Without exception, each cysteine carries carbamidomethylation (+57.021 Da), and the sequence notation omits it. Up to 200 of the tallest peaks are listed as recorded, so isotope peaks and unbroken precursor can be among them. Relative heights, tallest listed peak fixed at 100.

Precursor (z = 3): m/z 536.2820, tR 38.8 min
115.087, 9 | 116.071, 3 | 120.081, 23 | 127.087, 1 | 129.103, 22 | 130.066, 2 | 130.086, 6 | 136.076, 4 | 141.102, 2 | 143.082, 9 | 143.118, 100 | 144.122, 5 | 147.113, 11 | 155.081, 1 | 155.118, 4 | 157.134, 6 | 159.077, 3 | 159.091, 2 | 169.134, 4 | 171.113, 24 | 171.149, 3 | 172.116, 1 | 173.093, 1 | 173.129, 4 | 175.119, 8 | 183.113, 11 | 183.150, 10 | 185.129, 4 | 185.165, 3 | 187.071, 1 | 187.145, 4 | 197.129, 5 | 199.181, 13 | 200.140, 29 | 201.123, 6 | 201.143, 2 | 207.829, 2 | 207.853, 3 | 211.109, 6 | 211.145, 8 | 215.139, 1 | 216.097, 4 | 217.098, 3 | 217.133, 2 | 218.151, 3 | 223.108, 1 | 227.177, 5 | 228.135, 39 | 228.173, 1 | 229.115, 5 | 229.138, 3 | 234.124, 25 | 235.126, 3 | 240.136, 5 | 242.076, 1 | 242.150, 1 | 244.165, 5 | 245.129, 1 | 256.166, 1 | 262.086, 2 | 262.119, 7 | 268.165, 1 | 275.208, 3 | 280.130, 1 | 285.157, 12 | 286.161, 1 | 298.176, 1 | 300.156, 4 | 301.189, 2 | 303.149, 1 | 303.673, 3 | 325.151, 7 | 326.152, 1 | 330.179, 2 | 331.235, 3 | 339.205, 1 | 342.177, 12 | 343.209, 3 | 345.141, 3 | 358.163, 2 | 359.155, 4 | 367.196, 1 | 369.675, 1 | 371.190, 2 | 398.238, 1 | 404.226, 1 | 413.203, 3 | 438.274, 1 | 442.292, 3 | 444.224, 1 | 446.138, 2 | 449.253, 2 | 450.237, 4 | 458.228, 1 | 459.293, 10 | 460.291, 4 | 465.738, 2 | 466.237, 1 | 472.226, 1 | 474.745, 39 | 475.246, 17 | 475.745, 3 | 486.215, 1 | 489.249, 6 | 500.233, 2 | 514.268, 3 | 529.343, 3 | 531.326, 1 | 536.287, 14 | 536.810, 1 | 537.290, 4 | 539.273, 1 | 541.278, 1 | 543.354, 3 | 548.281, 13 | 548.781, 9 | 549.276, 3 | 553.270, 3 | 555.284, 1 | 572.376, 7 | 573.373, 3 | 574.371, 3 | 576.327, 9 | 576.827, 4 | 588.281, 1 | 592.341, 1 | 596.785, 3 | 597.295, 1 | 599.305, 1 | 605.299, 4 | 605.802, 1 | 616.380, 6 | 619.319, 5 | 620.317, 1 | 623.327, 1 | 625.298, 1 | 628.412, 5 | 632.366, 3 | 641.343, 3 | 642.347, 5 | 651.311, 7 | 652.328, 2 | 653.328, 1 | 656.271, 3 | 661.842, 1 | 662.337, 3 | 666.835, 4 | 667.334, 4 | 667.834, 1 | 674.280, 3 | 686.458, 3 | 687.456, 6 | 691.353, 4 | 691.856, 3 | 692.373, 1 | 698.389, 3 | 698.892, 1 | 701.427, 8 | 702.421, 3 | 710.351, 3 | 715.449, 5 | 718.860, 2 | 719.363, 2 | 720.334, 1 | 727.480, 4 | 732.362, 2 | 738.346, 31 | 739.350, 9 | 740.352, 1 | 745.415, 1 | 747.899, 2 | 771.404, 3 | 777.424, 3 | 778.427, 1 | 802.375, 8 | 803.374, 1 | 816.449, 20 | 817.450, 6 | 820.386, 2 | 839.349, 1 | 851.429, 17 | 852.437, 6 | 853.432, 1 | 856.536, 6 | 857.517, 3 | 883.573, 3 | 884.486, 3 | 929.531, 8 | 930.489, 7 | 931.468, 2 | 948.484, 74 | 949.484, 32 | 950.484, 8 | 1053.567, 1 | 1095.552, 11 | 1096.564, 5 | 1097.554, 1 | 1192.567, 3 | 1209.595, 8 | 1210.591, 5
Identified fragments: -
Rank 1: no reliable match
Precursor neutral mass: 1605.824 Da

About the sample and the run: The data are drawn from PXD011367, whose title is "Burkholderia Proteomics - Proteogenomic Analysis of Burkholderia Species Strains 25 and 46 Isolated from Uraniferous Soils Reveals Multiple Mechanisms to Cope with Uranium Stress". Species of origin: Burkholderia sp. H5.7(2011). Sample details: strain: SRS-46; genome: SAMN08567954; material: cells; treatment: untreated (no uranium); dose: 0 µM uranium; time: 1 day; medium: 4 M medium with 0.04% yeast extract. Protease used: trypsin. The instrument was Q Exactive.